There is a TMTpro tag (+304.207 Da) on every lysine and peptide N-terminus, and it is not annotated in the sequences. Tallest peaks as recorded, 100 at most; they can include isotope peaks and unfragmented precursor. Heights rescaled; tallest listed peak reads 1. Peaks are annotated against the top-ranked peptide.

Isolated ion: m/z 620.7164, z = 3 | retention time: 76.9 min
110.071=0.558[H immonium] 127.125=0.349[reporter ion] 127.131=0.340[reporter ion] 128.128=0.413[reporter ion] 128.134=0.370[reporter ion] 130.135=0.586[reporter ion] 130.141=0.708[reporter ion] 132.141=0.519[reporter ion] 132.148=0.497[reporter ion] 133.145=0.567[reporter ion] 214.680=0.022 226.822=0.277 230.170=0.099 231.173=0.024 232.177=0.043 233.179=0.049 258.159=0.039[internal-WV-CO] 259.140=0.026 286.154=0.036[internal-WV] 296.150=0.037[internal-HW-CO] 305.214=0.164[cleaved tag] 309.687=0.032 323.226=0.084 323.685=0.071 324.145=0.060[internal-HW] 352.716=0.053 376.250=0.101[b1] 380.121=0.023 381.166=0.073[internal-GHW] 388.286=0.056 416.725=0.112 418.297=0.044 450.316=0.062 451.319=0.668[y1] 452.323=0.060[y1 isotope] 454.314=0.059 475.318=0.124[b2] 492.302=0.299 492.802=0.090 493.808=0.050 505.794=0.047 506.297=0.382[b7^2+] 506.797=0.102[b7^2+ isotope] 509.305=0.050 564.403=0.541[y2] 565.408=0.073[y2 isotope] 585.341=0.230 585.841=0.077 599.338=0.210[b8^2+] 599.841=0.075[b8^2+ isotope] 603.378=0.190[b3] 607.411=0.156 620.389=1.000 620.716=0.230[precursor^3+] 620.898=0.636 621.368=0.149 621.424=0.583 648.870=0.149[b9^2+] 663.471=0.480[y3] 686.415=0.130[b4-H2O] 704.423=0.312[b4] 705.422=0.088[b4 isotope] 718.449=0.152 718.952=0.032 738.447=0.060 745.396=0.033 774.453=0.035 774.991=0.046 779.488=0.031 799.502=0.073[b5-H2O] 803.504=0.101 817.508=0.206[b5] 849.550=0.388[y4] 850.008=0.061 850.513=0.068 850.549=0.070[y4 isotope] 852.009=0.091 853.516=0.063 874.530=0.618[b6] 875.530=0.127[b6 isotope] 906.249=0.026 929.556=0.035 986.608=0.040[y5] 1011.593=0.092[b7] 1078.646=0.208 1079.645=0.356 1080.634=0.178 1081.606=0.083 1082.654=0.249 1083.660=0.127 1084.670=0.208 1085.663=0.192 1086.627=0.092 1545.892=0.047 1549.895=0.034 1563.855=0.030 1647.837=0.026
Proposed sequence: AVQTIGHWVLK [0.99]
Modified residues: only the fixed ones
Elemental formula: C75[13C]14H144N18[15N]4O20
Precursor error: -0.2 ppm
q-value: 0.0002
Protein match: Putative carboxylesterase (Bd0283, Q6MR18)
Residues: 175-185
Measured neutral mass: 1859.127 Da

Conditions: Material from Bdellovibrio bacteriovorus HD100 was analysed. Sample details: strain: HD100 and K-12 MG1655; material: cell pellet; genotype: wild type; medium: Ca/HEPES buffer. Digestion enzyme: trypsin. Note that the instrument was Orbitrap Fusion Lumos.